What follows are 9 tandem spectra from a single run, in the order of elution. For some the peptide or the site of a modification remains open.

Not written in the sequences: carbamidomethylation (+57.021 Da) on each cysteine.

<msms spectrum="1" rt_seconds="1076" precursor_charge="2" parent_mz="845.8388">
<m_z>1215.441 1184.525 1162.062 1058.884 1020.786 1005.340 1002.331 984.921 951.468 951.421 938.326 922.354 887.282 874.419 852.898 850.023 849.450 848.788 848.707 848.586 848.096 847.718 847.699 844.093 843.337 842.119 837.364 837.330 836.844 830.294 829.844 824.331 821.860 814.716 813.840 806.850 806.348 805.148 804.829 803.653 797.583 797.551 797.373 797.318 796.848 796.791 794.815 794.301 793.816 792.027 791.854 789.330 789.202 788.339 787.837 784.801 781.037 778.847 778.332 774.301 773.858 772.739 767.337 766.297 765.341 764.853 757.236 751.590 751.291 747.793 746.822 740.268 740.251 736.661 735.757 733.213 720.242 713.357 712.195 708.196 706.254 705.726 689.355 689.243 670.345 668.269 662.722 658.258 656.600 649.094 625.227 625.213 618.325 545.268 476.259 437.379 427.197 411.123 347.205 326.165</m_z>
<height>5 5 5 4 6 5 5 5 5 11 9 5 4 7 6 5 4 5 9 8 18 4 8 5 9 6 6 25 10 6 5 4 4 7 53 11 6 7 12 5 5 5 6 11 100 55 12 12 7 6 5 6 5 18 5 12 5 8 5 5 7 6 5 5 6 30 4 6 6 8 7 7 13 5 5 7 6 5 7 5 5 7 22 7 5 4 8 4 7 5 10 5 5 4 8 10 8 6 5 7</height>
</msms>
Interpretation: SRS(ph)DVDM(ox)DAAAEATR
Chance of being right: 65%
Lower-ranked matches: S(ph)RSDVDM(ox)DAAAEATR, 30%
Localization is not certain.
Protein match: Rho guanine nucleotide exchange factor 11 (ARHGEF11, O15085) | Taxon: Homo sapiens | Precursor neutral mass: 1689.663 Da
Annotation, assuming the first:
y3	347.205
y6	618.325
b5	625.227
y7	689.355
b6	740.268
b7-H3PO4	789.330
y14-NH3 2+	793.816
p-H3PO4 2+	796.848
p-CH4SO 2+	813.840
p-H2O 2+	836.844
p-NH3 2+	837.330
b7	887.282
b8-CH4SO	938.326
y9	951.421
b8	1002.331
b11	1215.441

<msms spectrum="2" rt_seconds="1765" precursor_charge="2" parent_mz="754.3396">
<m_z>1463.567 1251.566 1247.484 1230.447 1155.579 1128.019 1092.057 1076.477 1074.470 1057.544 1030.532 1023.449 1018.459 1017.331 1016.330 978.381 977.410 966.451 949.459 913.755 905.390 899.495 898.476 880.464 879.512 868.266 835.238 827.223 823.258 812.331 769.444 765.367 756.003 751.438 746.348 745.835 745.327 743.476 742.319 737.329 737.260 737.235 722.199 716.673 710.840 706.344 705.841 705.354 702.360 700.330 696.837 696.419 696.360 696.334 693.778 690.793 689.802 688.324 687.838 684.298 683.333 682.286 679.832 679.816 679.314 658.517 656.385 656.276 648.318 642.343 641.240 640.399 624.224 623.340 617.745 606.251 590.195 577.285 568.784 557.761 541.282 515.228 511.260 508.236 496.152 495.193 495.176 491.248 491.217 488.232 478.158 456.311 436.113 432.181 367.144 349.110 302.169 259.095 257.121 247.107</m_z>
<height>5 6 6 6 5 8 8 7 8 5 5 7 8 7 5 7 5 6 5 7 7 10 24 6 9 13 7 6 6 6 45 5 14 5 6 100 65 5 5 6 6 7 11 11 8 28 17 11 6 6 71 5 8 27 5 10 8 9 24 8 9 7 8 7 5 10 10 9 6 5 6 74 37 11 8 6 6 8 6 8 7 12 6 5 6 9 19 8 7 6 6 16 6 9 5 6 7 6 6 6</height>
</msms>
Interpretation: QQGS(ph)EEEPSPVLK
Chance of being right: 90%
Mods: phosphorylation on S4 | Monoisotopic mass: 1506.6603 Da | Protein match: Synaptotagmin-like protein 2 (SYTL2, Q9HCH5) | Taxon: Homo sapiens | Precursor neutral mass: 1506.665 Da
Annotation:
b2	257.121
y4	456.311
y11-H3PO4 2+	577.285
y6	640.399
b6-H3PO4	641.240
p-H3PO4 2+	705.354
b6-NH3	722.199
p-H2O 2+	745.327
p-NH3 2+	745.835
y7-H2O	751.438
y7	769.444
b7	868.266
y8-H2O	880.464
y8	898.476
b11-H2O	1230.447
y11	1251.566

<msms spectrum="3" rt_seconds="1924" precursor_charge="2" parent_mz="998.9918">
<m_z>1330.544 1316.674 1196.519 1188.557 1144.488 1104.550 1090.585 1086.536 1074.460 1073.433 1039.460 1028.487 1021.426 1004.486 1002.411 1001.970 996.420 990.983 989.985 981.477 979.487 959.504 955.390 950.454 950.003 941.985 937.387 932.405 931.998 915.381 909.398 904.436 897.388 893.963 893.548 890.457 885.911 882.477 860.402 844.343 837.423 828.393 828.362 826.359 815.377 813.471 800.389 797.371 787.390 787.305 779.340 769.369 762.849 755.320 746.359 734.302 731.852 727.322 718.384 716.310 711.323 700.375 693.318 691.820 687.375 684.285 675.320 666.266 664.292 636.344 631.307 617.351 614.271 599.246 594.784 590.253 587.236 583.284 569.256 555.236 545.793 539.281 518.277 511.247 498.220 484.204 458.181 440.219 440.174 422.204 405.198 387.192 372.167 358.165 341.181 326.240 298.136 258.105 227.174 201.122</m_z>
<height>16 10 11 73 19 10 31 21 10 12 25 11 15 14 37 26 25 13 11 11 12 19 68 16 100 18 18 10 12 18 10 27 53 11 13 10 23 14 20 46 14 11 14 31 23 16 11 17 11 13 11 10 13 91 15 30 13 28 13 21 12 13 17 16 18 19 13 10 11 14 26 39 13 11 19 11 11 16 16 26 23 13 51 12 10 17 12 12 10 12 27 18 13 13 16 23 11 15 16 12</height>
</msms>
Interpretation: IIVEETKS(ph)NGQTVIEEK
Chance of being right: 70%
Lower-ranked matches: IIVEET(ph)KSNGQTVIEEK, 25%
Localization is not certain.
Precursor neutral mass: 1995.969 Da
Annotation, assuming the first:
b2	227.174
b3	326.240
y3-H2O	387.192
y3	405.198
y4	518.277
y5	617.351
b11-H2O 2+	631.307
y6-H2O	700.375
y6	718.384
b13-NH3 2+	731.852
y13-H2O 2+	762.849
y14-H3PO4 2+	787.390
b7	813.471
b8-H3PO4	882.477
y15 2+	885.911
p-H3PO4 2+	950.003
p-H2O 2+	989.985
y10-H3PO4	1086.536

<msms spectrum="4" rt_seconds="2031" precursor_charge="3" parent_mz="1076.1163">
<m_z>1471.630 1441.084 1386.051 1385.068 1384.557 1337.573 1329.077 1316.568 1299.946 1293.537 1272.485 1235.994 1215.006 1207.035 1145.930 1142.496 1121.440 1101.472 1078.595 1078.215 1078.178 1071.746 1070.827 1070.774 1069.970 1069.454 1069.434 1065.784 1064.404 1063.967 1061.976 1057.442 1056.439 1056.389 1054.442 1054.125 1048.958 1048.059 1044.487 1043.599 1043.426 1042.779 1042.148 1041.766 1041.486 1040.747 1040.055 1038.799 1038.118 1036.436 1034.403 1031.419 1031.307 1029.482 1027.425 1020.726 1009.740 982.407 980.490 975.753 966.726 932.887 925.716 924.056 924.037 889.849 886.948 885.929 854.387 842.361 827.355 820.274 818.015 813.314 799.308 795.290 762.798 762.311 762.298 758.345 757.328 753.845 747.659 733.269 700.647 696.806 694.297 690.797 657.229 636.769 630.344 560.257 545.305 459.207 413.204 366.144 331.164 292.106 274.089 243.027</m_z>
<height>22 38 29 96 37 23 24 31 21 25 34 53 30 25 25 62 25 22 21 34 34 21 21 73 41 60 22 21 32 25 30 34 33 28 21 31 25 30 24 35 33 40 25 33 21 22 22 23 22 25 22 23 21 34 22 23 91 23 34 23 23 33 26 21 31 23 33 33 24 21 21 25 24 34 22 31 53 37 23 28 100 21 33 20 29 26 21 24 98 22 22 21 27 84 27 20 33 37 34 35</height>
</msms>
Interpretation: TVEEPSNPEASSSTSVTPDVSDNEPDHY(ph)R
Chance of being right: 25%
Lower-ranked matches: TVEEPSNPEASSSTSVTPDVS(ph)DNEPDHYR, 25%; TVEEPSNPEASSSTSVT(ph)PDVSDNEPDHYR, 5%; something else, 45%
Localization is not certain.
Precursor neutral mass: 3225.327 Da
Annotation, assuming the first:
b4	459.207
b7	757.328
y12 2+	762.298
b8	854.387
y18-H2O 2+	1034.403
y18 2+	1043.426
y25 2+	1384.557
y25 2+ isotope	1385.068

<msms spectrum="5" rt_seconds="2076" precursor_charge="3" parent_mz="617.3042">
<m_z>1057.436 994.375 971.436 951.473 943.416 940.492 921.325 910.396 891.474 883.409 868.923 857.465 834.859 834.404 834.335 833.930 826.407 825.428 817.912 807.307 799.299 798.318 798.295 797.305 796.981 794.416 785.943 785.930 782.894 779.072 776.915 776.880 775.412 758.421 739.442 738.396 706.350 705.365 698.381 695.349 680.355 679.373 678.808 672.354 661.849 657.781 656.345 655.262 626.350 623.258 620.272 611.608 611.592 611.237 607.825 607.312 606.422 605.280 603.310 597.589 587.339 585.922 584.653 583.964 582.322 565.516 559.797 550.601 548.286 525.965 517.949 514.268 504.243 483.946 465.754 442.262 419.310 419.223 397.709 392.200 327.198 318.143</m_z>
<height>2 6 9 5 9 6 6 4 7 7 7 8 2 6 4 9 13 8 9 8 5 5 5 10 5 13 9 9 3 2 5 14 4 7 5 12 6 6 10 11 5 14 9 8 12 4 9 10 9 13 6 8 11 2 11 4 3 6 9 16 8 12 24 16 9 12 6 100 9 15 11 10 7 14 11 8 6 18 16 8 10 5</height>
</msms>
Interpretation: LSPPVAS(ph)GGIPHQSPPTK
Chance of being right: 70%
Lower-ranked matches: LS(ph)PPVASGGIPHQSPPTK, 15%
Localization is not certain.
Protein match: Msx2-interacting protein (SPEN, Q96T58) | Taxon: Homo sapiens | Precursor neutral mass: 1848.891 Da
Annotation, assuming the first:
y3-H2O	327.198
y7 2+	397.709
y4	442.262
y11 2+	559.797
p-H3PO4 3+	584.653
y13 2+	678.808
y14-H3PO4 2+	679.373
y15 2+	776.880
y7	794.416
y17 2+	868.923
y8	891.474

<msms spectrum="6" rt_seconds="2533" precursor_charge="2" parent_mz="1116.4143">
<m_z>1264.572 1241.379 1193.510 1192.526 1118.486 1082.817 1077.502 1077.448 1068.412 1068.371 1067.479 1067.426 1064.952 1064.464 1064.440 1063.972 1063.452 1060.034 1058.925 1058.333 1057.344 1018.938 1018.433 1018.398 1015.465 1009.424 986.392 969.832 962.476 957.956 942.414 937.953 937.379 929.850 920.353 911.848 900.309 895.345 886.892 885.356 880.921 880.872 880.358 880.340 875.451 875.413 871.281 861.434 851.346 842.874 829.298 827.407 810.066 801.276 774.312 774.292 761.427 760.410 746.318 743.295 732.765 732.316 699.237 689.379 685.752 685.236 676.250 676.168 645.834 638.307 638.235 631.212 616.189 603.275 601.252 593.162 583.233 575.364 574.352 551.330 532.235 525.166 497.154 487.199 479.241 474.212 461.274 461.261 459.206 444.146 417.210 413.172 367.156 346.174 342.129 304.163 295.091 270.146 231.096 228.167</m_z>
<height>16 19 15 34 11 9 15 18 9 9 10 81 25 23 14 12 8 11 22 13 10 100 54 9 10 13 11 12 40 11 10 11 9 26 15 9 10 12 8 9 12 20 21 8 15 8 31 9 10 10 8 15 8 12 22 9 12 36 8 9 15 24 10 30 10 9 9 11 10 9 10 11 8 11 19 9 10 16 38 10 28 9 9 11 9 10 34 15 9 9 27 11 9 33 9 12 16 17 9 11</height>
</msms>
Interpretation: YLS(ph)ADS(ph)GDADDSDADLGSAVK
Chance of being right: 99%
Mods: phosphorylation on S3 and phosphorylation on S6 | Monoisotopic mass: 2230.8192 Da | Protein match: Transcription termination factor 1 (TTF1, Q15361) | Taxon: Homo sapiens | Precursor neutral mass: 2230.814 Da
Annotation:
y2-H2O	228.167
b3-H3PO4	346.174
b4-H3PO4	417.210
b3	444.146
y5	461.274
b5-H3PO4	532.235
y6	574.352
y7	689.379
b6-H3PO4	699.237
y8	760.410
b8-H3PO4	871.281
y9	875.451
y10	962.476
y19-NH3 2+	969.832
b10-H3PO4	1057.344
p-H3PO4 2+	1067.426
y11	1077.502
y12	1192.526

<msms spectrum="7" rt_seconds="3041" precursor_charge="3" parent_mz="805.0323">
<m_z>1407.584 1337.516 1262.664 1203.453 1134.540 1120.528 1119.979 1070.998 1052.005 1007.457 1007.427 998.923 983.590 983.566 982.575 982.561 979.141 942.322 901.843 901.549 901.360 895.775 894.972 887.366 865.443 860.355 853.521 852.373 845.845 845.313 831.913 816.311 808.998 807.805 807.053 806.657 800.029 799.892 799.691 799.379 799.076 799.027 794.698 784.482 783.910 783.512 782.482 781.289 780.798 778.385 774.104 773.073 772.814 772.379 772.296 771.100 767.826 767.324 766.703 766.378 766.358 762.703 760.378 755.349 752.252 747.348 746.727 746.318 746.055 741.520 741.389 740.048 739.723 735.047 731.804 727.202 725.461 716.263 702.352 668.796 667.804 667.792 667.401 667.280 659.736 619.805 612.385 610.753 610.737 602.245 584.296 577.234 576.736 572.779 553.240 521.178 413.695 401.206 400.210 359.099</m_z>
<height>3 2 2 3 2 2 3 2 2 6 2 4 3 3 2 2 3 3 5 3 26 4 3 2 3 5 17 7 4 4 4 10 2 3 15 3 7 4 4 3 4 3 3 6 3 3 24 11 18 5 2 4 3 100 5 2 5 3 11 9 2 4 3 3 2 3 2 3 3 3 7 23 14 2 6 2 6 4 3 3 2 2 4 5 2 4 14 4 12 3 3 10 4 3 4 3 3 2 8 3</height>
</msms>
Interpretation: GWRPSS(ph)REDS(ph)LEAGLPLQVR
Chance of being right: 80%
Lower-ranked matches: GWRPS(ph)SREDS(ph)LEAGLPLQVR, 15%; GWRPS(ph)S(ph)REDSLEAGLPLQVR, 5%
Localization is not certain.
Protein match: Chromogranin-A (CHGA, P10645) | Taxon: Homo sapiens | Precursor neutral mass: 2412.075 Da
Annotation, assuming the first:
b3	400.210
b5	584.296
b10-H3PO4 2+	610.753
y5	612.385
b10 2+	659.736
b11-H3PO4 2+	667.280
b11 2+	716.263
y6	725.461
b12-H3PO4 2+	731.804
b13-H3PO4 2+	767.324
b12-NH3 2+	772.296
p-H3PO4 3+	772.379
b12 2+	780.798
y7	782.482
p-H2O 3+	799.027
p-NH3 3+	799.379
b13-NH3 2+	807.805
b13 2+	816.311
y14 2+	831.913
b15-H3PO4 2+	852.373
y8	853.521
b15 2+	901.360
y9	982.561
y17-NH3 2+	998.923
y17 2+	1007.457
b19-H3PO4 2+	1070.998
b19 2+	1119.979
y11	1262.664

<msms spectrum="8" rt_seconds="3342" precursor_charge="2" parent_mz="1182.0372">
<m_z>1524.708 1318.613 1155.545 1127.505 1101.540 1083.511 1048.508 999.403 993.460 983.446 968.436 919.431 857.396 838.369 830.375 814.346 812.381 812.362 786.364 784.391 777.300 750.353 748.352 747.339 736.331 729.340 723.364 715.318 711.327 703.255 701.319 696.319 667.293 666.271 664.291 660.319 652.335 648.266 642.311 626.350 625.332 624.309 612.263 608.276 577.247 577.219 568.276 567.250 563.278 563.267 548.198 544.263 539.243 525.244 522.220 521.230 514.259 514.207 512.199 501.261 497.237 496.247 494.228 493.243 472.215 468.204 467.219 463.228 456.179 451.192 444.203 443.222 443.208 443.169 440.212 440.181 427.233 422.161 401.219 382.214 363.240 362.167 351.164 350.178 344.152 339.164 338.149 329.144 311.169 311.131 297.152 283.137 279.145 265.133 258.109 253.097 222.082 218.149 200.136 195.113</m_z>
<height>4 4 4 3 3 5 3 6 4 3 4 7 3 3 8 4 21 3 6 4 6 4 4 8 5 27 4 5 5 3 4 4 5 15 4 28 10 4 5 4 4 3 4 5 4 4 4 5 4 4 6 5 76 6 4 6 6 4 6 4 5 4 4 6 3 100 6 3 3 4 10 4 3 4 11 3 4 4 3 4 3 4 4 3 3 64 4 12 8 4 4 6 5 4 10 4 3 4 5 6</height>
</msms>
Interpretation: (pyro)-QVQEAIAGISNAAQATS(ph)PTDEAK
Chance of being right: 90%
Lower-ranked matches: (pyro)-QVQEAIAGISNAAQAT(ph)SPTDEAK, 5%
Localization is not certain.
Mods: cyclisation to pyroglutamate on the N-terminus and phosphorylation on S17 | Monoisotopic mass: 2362.0690 Da | Protein match: Catenin alpha-2 (CTNNA2, P26232) | Taxon: Homo sapiens | Precursor neutral mass: 2362.060 Da
Annotation, assuming the first:
y2	218.149
int. QE	258.109
a3	311.169
int. QEA	329.144
b3	339.164
a4	440.212
y4-H2O	444.203
b4	468.204
b5-H2O	521.230
b5-NH3	522.220
b5	539.243
y5	563.267
y6-H2O	642.311
b6	652.335
y6	660.319
b7	723.364
y7-H3PO4	729.340
y8-H3PO4	830.375
y9	999.403

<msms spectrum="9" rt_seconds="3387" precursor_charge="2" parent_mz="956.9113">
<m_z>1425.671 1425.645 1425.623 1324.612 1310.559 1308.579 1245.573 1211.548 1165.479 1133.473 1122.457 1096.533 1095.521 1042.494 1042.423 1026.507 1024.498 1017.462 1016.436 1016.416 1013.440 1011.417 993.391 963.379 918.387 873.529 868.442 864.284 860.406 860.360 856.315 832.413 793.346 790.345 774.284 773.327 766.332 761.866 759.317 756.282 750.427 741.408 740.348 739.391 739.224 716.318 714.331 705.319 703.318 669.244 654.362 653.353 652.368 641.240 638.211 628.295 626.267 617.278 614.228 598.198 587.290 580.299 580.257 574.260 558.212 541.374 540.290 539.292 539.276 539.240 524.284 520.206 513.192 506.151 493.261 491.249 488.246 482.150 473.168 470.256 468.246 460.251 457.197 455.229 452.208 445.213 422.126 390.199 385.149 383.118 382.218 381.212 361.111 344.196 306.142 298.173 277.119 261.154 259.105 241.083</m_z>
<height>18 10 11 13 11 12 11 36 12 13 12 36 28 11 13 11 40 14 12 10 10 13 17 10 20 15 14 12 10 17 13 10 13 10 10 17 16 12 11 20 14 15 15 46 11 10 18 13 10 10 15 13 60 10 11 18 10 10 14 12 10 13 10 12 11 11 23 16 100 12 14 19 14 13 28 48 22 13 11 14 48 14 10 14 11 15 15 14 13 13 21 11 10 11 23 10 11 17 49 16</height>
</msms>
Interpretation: (ac)-SFLTNDAS(ph)SESIASFSK
Chance of being right: 55%
Lower-ranked matches: (ac)-SFLTNDASS(ph)ESIASFSK, 40%
Localization is not certain.
Protein match: Isoform 2 of STE20-related kinase adapter protein alpha (STRADA, Q7RTN6-2) | Taxon: Homo sapiens | Precursor neutral mass: 1911.808 Da
Annotation, assuming the first:
b2-H2O	259.105
b2	277.119
int. ASF	306.142
y3	381.212
b3	390.199
y4	468.246
b4	491.249
y5	539.276
b5-H2O	587.290
y6	652.368
y7	739.391
y8	868.442
y10-H3PO4	1024.498
y11-H3PO4	1095.521
y11-H3PO4 isotope	1096.533
y10	1122.457
y13-H3PO4	1324.612
y14-H3PO4	1425.645

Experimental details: The analysed material came from Homo sapiens. Proteins were proteolysed with trypsin. The instrument used was autoflex.